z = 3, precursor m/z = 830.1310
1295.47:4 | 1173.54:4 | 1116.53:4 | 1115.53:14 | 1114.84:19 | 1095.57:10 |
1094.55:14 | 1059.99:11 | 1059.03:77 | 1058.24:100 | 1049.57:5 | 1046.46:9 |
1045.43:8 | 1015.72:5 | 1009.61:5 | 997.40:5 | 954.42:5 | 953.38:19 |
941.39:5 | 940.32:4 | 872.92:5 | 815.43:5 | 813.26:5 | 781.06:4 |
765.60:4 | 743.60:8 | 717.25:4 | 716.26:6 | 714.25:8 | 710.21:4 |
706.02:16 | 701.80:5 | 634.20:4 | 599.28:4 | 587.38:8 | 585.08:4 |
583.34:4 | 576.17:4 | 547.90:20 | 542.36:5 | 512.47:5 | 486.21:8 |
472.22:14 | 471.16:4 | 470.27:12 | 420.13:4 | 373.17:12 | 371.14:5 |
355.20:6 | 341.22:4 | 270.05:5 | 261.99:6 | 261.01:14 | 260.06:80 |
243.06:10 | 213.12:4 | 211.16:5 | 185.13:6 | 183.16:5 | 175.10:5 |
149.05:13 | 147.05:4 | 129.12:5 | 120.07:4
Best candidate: VLQFAAQASHELVPGDIIEPILK
Estimated probability: 98%
Modifications: none; Elemental formula: C115H186N28O33; Precursor mass error: -1.0 ppm; From protein: Protein SDA1 homolog (Mys45A, Q7KKH3); Residues: 353-375; Organism: Drosophila melanogaster; Neutral mass: 2487.371 Da
Ion assignments: b20^2 1058.24; y2 260.06; y10^2 547.90; b21^2 1114.84; y10 1094.55; y4 470.27; y3 373.17; y2-NH3 243.06; y10 iso1 1095.57; y3-H2O 355.20; a2 185.13; y1-H2O 129.12; y9 997.40; b2 213.12; immonium F 120.07; y1 147.05; b12 1295.47; y5 599.28; b3 341.22

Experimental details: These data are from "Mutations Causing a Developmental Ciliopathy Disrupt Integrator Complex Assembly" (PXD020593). Species listed for the study: Drosophila melanogaster and Homo sapiens. Peptides were produced with trypsin as the protease. Instrument: Orbitrap Fusion. The fragment scans are low resolution (about ±0.5 m/z).